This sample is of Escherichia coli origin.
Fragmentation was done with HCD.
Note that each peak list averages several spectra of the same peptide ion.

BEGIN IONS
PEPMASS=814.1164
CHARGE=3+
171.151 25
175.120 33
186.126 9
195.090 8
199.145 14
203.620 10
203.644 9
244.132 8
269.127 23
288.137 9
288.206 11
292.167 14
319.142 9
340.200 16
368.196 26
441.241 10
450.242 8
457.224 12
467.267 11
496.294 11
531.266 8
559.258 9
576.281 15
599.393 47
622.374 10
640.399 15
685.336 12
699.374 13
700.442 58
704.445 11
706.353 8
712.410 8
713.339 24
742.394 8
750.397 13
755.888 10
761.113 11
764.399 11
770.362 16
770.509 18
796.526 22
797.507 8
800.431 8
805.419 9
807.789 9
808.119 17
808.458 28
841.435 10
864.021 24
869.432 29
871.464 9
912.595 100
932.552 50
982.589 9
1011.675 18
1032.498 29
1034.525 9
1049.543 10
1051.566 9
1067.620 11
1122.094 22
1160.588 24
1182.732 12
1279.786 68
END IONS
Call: ASFGN[Deamidated]VHGVYKPGNVVLTPTILR
Match confidence: 0.80
Alternatives: ASFGNVHGVYKPGN[Deamidated]VVLTPTILR, 0.20
Protein match: Fructose-bisphosphate aldolase class 2 (fbaA, P0AB71)
Fragment matches under the best match:
| m/z | ion |
|---|---|
| 175.120 | y1 |
| 288.206 | y2 |
| 599.393 | y5 |
| 700.442 | y6 |
| 912.595 | y8 |
| 1011.675 | y9 |
| 1182.732 | y11 |
| 1279.786 | y12 |
| 640.399 | y12(2+) |
| 704.445 | y13(2+) |
| 864.021 | y16(2+) |
| 932.552 | y17(2+) |
| 712.410 | y20(3+) |
| 288.137 | b3-H2O |
| 559.258 | b6-H2O |
| 706.353 | b14-H2O(2+) |
| 755.888 | b15-H2O(2+) |
| 805.419 | b16-H2O(2+) |
| 808.119 | precursor-H2O(3+) |
| 171.151 | int VV-CO |
| 195.090 | int HG |
| 199.145 | int VV |
| 269.127 | int PGN |
| 292.167 | int YK |
| 368.196 | int PGNV |
| 457.224 | int HGVY |
| 467.267 | int PGNVV |
| 808.458 | precursor-H2O(3+) M+1 |